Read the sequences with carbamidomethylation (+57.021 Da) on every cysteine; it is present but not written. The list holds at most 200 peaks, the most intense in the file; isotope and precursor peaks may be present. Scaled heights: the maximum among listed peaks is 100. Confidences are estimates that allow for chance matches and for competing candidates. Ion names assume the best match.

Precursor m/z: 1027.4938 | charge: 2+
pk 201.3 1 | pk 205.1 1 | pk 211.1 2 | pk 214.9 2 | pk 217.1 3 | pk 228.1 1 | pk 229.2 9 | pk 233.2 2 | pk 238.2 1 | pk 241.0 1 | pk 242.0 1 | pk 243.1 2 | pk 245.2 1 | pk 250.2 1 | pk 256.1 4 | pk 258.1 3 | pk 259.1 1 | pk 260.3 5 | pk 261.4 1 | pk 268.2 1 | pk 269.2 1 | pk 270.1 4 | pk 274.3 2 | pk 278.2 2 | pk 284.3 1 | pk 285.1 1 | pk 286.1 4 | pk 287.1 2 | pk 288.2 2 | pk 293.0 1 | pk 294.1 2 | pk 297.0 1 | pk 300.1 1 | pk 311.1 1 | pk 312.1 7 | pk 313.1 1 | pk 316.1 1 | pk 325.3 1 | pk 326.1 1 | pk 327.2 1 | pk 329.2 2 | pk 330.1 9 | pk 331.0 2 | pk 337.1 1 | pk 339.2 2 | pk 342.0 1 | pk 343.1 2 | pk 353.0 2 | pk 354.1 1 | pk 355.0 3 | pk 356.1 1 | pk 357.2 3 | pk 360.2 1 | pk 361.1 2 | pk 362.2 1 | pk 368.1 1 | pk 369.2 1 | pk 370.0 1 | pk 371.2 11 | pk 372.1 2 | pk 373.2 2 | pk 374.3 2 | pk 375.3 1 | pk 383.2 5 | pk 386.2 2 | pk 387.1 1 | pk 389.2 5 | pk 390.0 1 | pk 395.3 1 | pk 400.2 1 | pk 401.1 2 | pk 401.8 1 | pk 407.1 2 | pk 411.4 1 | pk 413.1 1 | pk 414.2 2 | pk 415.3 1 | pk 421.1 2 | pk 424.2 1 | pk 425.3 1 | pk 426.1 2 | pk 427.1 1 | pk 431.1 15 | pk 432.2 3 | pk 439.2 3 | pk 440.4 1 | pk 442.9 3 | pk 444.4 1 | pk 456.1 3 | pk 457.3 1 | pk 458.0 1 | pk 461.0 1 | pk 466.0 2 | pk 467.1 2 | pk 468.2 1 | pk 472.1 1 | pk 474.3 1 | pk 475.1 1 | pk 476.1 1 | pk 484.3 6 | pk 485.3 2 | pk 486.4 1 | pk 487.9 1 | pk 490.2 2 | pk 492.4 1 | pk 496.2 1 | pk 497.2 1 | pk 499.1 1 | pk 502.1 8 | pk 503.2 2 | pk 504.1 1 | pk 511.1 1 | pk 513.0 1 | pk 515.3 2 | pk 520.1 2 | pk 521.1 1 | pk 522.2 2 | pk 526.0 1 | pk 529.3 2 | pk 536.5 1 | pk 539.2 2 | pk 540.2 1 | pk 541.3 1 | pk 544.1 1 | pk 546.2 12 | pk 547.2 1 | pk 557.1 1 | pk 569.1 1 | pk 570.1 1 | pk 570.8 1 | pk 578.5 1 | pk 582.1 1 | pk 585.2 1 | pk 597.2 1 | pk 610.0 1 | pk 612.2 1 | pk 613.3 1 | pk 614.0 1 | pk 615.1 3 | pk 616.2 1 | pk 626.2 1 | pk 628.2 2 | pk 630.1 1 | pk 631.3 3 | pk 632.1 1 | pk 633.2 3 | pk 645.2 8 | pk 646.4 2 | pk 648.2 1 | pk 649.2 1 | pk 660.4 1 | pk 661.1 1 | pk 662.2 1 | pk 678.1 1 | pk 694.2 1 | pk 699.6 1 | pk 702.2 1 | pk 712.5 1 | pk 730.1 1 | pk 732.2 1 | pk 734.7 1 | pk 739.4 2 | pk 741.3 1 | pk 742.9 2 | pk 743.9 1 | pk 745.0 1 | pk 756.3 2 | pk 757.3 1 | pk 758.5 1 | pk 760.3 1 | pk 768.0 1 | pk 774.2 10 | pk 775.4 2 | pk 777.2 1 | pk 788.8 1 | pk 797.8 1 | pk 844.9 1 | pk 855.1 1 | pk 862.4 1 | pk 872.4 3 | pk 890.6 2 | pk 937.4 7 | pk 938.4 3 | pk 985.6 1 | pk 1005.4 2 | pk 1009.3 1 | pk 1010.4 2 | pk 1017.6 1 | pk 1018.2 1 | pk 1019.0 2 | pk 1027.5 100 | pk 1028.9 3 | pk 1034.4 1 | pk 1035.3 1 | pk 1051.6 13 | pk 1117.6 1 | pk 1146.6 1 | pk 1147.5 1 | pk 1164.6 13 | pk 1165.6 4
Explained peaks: 260.3 [y2], 374.3 [y3], 431.1 [y4], 546.2 [y5], 645.2 [y6], 774.2 [y7], 937.4 [y8], 1051.6 [y9], 1164.6 [y10], 229.2 [b2], 330.1 [b3], 401.1 [b4], 502.1 [b5], 633.2 [b6], 1117.6 [b10], 211.1 [b2-H2O], 312.1 [b3-H2O], 383.2 [b4-H2O], 484.3 [b5-H2O], 872.4 [b8-H2O], 862.4 [a8], 375.3 [y3 M+1], 432.2 [y4 M+1], 485.3 [b5-H2O M+1], 503.2 [b5 M+1], 547.2 [y5 M+1], 646.4 [y6 M+1], 775.4 [y7 M+1], 938.4 [y8 M+1], 1165.6 [y10 M+1]
Best match: IDTATMQELNYEVDGNLK (0.99)
Calculated mass: 2052.9674 Da; Error: +2.8 ppm; Backbone bonds with an ion: 14 of 17; Protein's organism: Bacillus subtilis; Residues the ladder does not order: I1-D2, Q7-E8, L17-K18

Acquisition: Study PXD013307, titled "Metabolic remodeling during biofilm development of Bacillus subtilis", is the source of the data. Organism of origin: Bacillus subtilis subsp. subtilis NCIB 3610 = ATCC 6051 = DSM 10. Conditions of this sample: strain: NCIB 3610; material: pellicle biofilm cells; time: 32 h. Digestion: trypsin. Dissociation method: HCD. Fragments were measured at unit resolution, so match them within 0.5 m/z.